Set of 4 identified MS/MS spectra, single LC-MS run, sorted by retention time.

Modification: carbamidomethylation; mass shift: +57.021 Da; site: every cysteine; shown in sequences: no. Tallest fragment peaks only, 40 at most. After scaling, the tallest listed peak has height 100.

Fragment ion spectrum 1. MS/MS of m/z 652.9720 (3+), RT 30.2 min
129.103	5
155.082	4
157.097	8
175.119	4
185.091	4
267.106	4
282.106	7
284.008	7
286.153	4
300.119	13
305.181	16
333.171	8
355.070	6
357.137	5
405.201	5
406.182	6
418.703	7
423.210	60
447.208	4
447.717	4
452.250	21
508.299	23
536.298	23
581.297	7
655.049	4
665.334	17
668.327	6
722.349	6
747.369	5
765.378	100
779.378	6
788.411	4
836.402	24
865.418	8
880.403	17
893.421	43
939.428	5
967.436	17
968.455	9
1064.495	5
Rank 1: REHIEGGGGPSDPSEFGTK
Certainty: firm
Calculated mass: 1955.8973 Da | Intensity explained: 91% | Bonds covered: 15 of 18
Interpreted peaks: {"y1-H2O": 129.103, "internal GP": 155.082, "internal PS-CO": 157.097, "internal PS": 185.091, "internal EH": 267.106, "internal PSD-H2O": 282.106, "b2": 286.153, "internal PSD": 300.119, "y3": 305.181, "b5^2+": 333.171, "internal GPSD": 357.137, "b3-H2O": 405.201, "b3-NH3": 406.182, "b8^2+": 418.703, "b3": 423.210, "b9^2+": 447.208, "y4": 452.250, "a4": 508.299, "b4": 536.298, "y5": 581.297, "b5": 665.334, "y6": 668.327, "b6": 722.349, "y7-H2O": 747.369, "y7": 765.378, "b7": 779.378, "b8": 836.402, "y8": 880.403, "b9": 893.421, "y9": 967.436, "y10": 1064.495}

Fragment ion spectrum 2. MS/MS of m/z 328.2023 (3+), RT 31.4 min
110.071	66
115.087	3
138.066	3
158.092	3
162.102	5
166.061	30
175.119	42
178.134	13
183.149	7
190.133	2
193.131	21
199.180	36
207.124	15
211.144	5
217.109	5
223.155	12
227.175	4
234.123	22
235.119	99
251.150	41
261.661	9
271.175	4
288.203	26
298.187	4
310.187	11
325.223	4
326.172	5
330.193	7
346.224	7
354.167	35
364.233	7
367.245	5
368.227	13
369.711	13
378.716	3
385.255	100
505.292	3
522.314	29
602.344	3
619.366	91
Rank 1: LLHPHPLR
Certainty: firm
Calculated mass: 981.5872 Da | Intensity explained: 81% | Bonds covered: 6 of 7
Interpreted peaks: {"imm. H": 110.071, "y1-NH3": 158.092, "y1": 175.119, "internal PL-CO": 183.149, "y3^2+": 193.131, "a2": 199.180, "internal HP-CO": 207.124, "internal PL": 211.144, "internal LH-CO": 223.155, "b2": 227.175, "internal HP": 235.119, "internal LH": 251.150, "y4^2+": 261.661, "y2-NH3": 271.175, "y2": 288.203, "y5^2+": 310.187, "b3-H2O": 346.224, "b3": 364.233, "y3-H2O": 367.245, "y3-NH3": 368.227, "y6^2+": 378.716, "y3": 385.255, "y4-NH3": 505.292, "y4": 522.314, "y5-NH3": 602.344, "y5": 619.366}

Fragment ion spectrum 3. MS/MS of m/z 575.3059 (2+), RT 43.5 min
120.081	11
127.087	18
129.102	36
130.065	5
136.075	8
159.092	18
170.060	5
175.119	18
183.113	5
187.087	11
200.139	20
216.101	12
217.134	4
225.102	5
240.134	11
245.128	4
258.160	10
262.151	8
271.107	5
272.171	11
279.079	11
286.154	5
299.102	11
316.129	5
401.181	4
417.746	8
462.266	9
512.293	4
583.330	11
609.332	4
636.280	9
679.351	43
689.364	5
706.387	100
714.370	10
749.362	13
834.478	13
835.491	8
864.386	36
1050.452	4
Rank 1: WEKPFISSR
Certainty: firm
Calculated mass: 1148.5978 Da | Intensity explained: 37% | Bonds covered: 6 of 8 | Protein's organism: Homo sapiens
Interpreted peaks: {"imm. F": 120.081, "imm. W": 159.092, "y1": 175.119, "y2": 262.151, "b2": 316.129, "y7^2+": 417.746, "y4": 462.266, "y5": 609.332, "y6-NH3": 689.364, "y6": 706.387, "y7": 834.478}

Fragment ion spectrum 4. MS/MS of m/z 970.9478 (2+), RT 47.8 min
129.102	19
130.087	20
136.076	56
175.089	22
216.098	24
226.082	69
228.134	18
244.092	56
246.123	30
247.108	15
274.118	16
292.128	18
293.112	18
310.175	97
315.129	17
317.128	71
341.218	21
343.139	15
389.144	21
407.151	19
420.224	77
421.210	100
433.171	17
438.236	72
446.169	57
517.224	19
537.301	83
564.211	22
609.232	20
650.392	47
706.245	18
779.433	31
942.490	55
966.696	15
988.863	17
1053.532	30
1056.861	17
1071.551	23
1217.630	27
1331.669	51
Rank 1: MANEYNFQYELVQYK isolated at M+1
Certainty: good
Calculated mass: 1938.8822 Da | Intensity explained: 83% | Bonds covered: 10 of 14 | Protein's organism: Homo sapiens
Interpreted peaks: {"y1-H2O": 129.102, "y1-NH3": 130.087, "imm. Y": 136.076, "a2": 175.089, "internal NE-CO": 216.098, "internal NE-H2O": 226.082, "internal VQ": 228.134, "internal NE": 244.092, "internal QY": 292.128, "internal EY": 293.112, "y2": 310.175, "internal ANE": 315.129, "b3": 317.128, "internal LVQ": 341.218, "y3-H2O": 420.224, "y3-NH3": 421.210, "y3": 438.236, "b4": 446.169, "y4": 537.301, "b5": 609.232, "y5": 650.392, "b6-NH3": 706.245, "y6": 779.433, "y7": 942.490, "y8-NH3": 1053.532, "y9": 1217.630, "y10": 1331.669}

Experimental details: Derived from Homo sapiens. Fragmentation was carried out by HCD.